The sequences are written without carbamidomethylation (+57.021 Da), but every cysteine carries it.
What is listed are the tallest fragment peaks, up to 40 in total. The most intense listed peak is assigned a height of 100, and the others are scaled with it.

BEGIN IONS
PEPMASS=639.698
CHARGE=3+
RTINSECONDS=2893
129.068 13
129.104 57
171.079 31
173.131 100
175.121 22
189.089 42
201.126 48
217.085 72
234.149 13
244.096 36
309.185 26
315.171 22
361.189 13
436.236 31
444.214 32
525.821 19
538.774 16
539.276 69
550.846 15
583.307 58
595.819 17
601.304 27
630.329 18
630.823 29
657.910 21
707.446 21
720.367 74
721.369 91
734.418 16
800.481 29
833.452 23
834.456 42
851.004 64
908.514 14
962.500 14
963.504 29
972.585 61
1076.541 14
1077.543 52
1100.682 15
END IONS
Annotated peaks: 234.15 = y2 +SK; 972.59 = y9; 1100.68 = y10 +K; 550.85 = y10++; 657.91 = y12++ +TI; 707.45 = y13++ +V; 800.48 = y15++ +GE; 851.00 = y16++ +T; 908.51 = y17++ +D; 217.09 = b2 +TD; 129.10 = y1-H2O; 189.09 = a2
Sequence: TDTGEVTIKPTSLVQLSK
Posterior probability: 90%
Molecular formula: C83H145N21O30; Backbone bonds with an ion: 8 of 17; Observed mass: 1916.072 Da; Order not shown by the fragments: G4-E5, T7-I8, P10-L16, S17-K18
Further peaks fit a co-eluting peptide: SLNELHFFNR (2+, m/z 638.84): 175.12 = y1; 201.13 = b2; 315.17 = b3; 436.24 = y3; 444.21 = b4; 583.31 = y4; 720.37 = y5; 833.45 = y6; 962.50 = y7; 1076.54 = y8

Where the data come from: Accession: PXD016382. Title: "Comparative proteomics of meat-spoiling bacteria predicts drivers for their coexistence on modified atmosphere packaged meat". The sample: material: bacterial cells; medium: meat simulation medium; time: exponential growth phase. The enzyme used for digestion was trypsin. Instrument and fragmentation method: Q Exactive HF-X, HCD.